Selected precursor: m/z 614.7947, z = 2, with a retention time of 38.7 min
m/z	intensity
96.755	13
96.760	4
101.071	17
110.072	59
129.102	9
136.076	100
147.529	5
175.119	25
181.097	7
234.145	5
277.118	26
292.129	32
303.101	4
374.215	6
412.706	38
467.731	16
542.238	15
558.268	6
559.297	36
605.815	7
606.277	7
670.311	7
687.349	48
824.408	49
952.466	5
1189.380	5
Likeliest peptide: (ac)-AYQHQGQQAR
Certainty: very high, 99%
Could also be: n/a
Formula: C51H77N19O17
Monoisotopic mass: 1227.5745 Da
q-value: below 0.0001
From protein: EF-hand domain-containing protein (TRIADDRAFT_30001, B3S6T4)
Measured neutral mass: 1227.575 Da
Residues the ladder does not order: G6-Q7, Q8-A9
Peaks accounted for:
m/z 136.08: imm(Y)
m/z 110.07: imm(H)
m/z 824.41: y7
m/z 687.35: y6
m/z 412.71: y7^2
m/z 559.30: y5
m/z 292.13: int. YQ
m/z 277.12: b2
m/z 175.12: y1
m/z 101.07: imm(Q)
m/z 542.24: b4
m/z 606.28: parent-NH3^2
m/z 558.27: y9^2
m/z 374.22: y3
m/z 952.47: y8

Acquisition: Sampled organism(s): Trichoplax sp. H2. Recorded for this sample: material: whole animals. The digest was prepared with trypsin. The instrument in this experiment was Q Exactive; ions were fragmented by HCD.